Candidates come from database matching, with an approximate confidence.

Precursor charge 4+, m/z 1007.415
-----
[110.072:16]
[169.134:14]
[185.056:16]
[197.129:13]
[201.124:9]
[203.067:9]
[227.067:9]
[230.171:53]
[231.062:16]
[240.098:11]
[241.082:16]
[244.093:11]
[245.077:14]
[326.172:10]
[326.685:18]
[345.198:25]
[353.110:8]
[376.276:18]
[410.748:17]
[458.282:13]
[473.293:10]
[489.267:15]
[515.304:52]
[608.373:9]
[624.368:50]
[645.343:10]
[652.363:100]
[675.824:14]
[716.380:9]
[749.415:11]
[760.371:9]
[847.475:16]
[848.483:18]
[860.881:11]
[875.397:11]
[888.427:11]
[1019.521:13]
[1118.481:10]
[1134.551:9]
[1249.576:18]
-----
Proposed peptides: no peptide assigned
Precursor neutral mass: 4025.631 Da

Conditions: Sample source (organism): Mus musculus.